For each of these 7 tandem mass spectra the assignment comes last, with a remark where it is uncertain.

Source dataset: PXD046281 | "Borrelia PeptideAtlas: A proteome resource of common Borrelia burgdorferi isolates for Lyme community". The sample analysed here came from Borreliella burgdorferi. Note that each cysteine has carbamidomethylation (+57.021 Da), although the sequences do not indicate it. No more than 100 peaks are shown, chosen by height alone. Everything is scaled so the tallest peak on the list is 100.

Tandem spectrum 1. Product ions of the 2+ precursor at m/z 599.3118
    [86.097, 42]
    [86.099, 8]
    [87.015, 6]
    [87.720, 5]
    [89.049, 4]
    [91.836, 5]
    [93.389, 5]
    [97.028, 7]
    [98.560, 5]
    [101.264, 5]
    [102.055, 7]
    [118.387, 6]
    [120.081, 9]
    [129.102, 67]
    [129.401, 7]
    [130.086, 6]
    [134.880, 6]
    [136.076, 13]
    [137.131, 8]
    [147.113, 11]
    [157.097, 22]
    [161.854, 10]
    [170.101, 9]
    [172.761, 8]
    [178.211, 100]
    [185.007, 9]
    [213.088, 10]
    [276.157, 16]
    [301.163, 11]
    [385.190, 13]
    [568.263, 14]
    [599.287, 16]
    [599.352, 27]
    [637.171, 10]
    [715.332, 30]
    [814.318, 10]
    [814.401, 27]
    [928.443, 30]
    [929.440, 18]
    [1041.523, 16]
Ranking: {"[+42.0106]-IINVFYEEK isolated at M+1": 0.90}
Precursor neutral mass: 1196.609 Da (M+1 peak)
Labelled peaks: L/I immonium at 86.097; E immonium at 102.055; F immonium at 120.081; y1-H2O at 129.102; y1-NH3 at 130.086; Y immonium at 136.076; y1 at 147.113; y2 at 276.157; y4 at 568.263; y5 at 715.332; y6 at 814.401; y7 at 928.443; y7 isotope at 929.440; y8 at 1041.523

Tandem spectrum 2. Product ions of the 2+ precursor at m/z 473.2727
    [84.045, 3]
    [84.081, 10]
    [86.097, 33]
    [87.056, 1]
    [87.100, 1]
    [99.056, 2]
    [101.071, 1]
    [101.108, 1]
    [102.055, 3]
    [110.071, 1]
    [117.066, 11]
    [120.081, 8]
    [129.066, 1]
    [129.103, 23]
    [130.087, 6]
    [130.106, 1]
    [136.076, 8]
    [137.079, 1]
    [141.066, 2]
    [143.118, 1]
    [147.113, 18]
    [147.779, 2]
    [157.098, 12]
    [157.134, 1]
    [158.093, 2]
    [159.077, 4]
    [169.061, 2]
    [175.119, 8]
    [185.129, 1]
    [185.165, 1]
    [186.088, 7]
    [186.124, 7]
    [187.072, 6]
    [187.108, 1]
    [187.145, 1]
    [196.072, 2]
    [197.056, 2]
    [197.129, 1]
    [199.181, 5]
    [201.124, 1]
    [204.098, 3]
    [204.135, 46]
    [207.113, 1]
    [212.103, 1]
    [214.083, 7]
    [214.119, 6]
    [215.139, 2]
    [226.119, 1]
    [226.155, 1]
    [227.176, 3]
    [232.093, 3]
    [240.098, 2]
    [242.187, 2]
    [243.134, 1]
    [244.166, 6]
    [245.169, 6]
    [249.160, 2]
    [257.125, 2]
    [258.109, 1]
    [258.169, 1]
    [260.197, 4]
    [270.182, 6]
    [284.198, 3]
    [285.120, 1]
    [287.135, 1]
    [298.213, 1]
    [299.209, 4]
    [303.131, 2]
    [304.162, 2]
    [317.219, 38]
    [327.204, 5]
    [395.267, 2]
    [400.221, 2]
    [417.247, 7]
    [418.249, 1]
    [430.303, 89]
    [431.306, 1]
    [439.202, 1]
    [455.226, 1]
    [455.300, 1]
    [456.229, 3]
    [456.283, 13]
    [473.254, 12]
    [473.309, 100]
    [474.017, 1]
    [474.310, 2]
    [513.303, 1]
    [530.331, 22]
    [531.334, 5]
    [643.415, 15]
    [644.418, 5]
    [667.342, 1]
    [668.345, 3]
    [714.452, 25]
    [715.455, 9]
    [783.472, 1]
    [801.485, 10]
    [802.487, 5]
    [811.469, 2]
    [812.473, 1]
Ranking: {"[+42.0106]-SGAEKLLGK isolated at M+1": 0.90}
Precursor neutral mass: 944.531 Da (M+1 peak)
Labelled peaks: E-H2O immonium at 84.045; K-NH3 immonium at 84.081; L/I immonium at 86.097; L/I immonium isotope at 87.100; internal GA-CO at 101.071; K immonium at 101.108; a1 at 102.055; internal GA at 129.066; y1-H2O at 129.103; y1-NH3 at 130.087; y1-H2O isotope at 130.106; y1 at 147.113; a2 at 159.077; b2-H2O at 169.061; y2-H2O at 186.124; b2 at 187.072; y2-NH3 at 187.108; internal LL-CO at 199.181; y2 at 204.135; internal LL at 227.176; b3-H2O at 240.098; internal KL at 242.187; b3 at 258.109; internal LLG at 284.198; y3-H2O at 299.209; y3 at 317.219; y4 at 430.303; y4 isotope at 431.306

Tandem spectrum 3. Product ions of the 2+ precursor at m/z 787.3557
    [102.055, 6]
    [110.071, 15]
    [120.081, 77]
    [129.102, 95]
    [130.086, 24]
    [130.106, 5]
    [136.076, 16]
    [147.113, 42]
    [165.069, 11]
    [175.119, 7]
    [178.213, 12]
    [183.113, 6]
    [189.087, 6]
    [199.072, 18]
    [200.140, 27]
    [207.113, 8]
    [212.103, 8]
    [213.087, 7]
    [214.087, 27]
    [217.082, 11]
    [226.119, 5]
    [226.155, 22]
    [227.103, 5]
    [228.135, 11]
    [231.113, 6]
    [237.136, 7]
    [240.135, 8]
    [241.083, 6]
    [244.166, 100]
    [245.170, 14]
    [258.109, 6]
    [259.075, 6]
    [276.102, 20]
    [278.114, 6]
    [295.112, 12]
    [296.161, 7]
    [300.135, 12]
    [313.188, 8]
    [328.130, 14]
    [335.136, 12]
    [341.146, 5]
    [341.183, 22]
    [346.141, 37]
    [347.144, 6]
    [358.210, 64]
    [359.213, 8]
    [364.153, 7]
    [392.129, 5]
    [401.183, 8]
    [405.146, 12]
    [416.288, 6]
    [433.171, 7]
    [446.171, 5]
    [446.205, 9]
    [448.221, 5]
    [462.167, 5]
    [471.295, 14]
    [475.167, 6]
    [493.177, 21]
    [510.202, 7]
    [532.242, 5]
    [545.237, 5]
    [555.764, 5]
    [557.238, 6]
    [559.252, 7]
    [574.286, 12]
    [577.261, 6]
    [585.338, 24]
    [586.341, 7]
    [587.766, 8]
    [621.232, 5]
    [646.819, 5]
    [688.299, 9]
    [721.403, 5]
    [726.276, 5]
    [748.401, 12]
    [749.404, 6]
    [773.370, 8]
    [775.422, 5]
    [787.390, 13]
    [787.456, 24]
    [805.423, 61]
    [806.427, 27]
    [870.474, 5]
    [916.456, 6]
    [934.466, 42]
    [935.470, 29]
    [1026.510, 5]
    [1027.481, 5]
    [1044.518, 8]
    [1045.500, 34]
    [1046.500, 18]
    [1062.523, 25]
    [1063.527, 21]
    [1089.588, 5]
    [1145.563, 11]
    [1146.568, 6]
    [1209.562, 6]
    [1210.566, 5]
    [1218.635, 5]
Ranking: {"ESFM[+15.9949]QEGYNINPK isolated at M+1": 0.99}
Precursor neutral mass: 1572.697 Da (M+1 peak)
Labelled peaks: a1 at 102.055; F immonium at 120.081; y1-H2O at 129.102; y1-NH3 at 130.086; y1-H2O isotope at 130.106; Y immonium at 136.076; y1 at 147.113; a2 at 189.087; b2-H2O at 199.072; internal NI-CO at 200.140; internal NP at 212.103; b2 at 217.082; y2-H2O at 226.155; internal NI at 228.135; y2 at 244.166; y2 isotope at 245.170; internal QE at 258.109; internal M[+15.9949]Q at 276.102; internal YN at 278.114; internal FM[+15.9949] at 295.112; internal GYN at 335.136; y3-NH3 at 341.183; b3-H2O at 346.141; b3-H2O isotope at 347.144; y3 at 358.210; y3 isotope at 359.213; b3 at 364.153; internal M[+15.9949]QE at 405.146; internal GYNI at 448.221; internal M[+15.9949]QEG at 462.167; y4 at 471.295; b4-H2O at 493.177; internal SFM[+15.9949]Q at 510.202; y5 at 585.338; y5 isotope at 586.341; b5-H2O at 621.232; y6 at 748.401; y6 isotope at 749.404; y7 at 805.423; y7 isotope at 806.427; y8-H2O at 916.456; y8 at 934.466; y8 isotope at 935.470; y9-H2O at 1044.518; y9-NH3 at 1045.500; y9-NH3 isotope at 1046.500; y9 at 1062.523; y9 isotope at 1063.527; y10-CH4SO at 1145.563; y10-CH4SO isotope at 1146.568; y10 at 1209.562; y10 isotope at 1210.566

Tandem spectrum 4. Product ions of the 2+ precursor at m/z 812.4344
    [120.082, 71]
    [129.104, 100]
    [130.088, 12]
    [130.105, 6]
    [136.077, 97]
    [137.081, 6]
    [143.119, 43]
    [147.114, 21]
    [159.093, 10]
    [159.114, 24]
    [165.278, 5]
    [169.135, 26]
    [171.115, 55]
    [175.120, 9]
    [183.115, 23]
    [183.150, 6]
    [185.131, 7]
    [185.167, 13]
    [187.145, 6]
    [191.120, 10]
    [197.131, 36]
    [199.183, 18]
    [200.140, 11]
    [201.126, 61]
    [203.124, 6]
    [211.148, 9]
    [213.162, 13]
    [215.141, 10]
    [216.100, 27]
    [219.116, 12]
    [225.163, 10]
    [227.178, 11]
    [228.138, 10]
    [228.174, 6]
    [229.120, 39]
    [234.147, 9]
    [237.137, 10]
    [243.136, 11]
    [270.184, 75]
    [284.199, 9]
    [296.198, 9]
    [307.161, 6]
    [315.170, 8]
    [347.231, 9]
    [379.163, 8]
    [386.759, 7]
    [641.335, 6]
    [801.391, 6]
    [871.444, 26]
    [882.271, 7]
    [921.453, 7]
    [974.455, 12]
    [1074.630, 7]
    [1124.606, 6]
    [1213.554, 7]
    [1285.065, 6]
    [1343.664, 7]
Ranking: no peptide assigned
Precursor neutral mass: 1622.854 Da

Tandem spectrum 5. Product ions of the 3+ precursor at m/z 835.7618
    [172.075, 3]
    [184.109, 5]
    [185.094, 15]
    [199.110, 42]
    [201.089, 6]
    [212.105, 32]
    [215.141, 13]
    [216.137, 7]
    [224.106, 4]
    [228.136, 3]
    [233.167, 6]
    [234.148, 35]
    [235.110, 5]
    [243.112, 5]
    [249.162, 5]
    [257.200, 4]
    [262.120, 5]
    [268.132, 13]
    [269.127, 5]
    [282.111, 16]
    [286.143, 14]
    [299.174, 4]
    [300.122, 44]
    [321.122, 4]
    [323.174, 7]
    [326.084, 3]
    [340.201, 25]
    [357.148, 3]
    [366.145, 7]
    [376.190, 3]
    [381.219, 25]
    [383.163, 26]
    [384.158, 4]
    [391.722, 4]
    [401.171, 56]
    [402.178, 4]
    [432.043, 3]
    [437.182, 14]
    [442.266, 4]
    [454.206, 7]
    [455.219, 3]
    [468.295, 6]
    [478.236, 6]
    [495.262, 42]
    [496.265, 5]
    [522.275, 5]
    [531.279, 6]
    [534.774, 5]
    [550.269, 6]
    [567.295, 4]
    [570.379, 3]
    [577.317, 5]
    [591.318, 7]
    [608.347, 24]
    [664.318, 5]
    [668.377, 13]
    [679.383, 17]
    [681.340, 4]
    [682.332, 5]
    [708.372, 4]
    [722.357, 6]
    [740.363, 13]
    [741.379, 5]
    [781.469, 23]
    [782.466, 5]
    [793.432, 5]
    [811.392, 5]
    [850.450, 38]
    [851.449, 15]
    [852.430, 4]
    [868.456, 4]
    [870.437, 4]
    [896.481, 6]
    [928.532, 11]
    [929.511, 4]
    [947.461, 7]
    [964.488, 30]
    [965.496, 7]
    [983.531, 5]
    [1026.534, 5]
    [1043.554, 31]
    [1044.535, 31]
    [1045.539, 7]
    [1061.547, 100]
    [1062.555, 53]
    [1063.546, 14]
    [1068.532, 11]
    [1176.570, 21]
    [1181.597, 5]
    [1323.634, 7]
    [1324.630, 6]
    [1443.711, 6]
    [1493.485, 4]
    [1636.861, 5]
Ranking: {"TPSDPNKKAEIFN[+0.9840]PNGNALNFSK isolated at M+1": 0.99}
Precursor neutral mass: 2504.264 Da (M+1 peak)
Labelled peaks: internal NG at 172.075; internal PN-CO at 184.109; internal PS at 185.094; b2 at 199.110; internal AE at 201.089; internal PN at 212.105; y2-H2O at 216.137; internal LN at 228.136; y2 at 234.148; internal FS at 235.110; internal GNA at 243.112; internal KK at 257.200; internal NF at 262.120; b3-H2O at 268.132; internal PNG at 269.127; internal PSD-H2O at 282.111; b3 at 286.143; internal NAL at 299.174; internal PSD at 300.122; y6^2 at 340.201; internal IFN[+0.9840] at 376.190; y3 at 381.219; b4-H2O at 383.163; internal N[+0.9840]PNG at 384.158; b4 at 401.171; b4 isotope at 402.178; internal KAEI at 442.266; internal PNGNA at 454.206; internal PNKK at 468.295; y4-NH3 at 478.236; y4 at 495.262; y4 isotope at 496.265; y10-H2O^2 at 522.275; y10^2 at 531.279; b10^2 at 534.774; internal PNGNAL at 567.295; b11^2 at 591.318; y5 at 608.347; internal PNKKAE at 668.377; y6 at 679.383; b13^2 at 722.357; b7 at 740.363; b7 isotope at 741.379; y7 at 793.432; y8 at 850.450; y8 isotope at 851.449; b8 at 868.456; y9-NH3 at 947.461; y9 at 964.488; y9 isotope at 965.496; y10-H2O at 1043.554; y10-NH3 at 1044.535; y10-NH3 isotope at 1045.539; y10 at 1061.547; y10 isotope at 1062.555; y10 2nd isotope at 1063.546; b10 at 1068.532; y11 at 1176.570; y12 at 1323.634; y12 isotope at 1324.630; b13 at 1443.711

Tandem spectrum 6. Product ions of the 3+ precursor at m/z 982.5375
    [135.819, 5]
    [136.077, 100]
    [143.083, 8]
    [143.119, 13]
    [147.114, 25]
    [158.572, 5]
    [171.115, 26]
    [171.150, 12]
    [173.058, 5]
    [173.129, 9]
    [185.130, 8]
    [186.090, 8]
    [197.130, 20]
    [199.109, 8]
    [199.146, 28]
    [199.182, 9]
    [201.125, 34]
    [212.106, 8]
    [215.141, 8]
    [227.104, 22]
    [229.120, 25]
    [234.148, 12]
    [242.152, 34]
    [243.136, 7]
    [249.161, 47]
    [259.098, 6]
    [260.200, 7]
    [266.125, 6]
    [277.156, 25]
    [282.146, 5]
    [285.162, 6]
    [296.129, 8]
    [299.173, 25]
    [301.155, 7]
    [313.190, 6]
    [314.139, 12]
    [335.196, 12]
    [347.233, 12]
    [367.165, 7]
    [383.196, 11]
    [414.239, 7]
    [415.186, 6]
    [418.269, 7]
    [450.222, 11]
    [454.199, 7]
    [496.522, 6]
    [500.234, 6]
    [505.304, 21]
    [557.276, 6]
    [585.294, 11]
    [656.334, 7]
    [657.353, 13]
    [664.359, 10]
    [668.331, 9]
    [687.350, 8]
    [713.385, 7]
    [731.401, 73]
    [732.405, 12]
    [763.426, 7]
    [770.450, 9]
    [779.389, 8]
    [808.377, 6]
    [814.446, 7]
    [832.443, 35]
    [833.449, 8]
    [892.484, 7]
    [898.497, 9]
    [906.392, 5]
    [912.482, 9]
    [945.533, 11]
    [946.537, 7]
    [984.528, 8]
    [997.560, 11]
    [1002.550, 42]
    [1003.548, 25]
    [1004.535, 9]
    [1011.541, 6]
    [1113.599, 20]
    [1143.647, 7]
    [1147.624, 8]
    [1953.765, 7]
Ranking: not identified
Precursor neutral mass: 2944.591 Da

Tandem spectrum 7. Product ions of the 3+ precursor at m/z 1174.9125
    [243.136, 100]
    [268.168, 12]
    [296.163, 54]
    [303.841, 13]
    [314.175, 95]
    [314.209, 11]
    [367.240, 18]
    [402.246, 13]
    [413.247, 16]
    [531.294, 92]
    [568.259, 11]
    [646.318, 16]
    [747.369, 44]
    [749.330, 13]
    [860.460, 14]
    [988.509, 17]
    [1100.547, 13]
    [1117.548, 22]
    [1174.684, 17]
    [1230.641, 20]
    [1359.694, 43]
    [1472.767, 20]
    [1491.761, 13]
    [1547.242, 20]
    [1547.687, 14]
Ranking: not identified
Precursor neutral mass: 3521.716 Da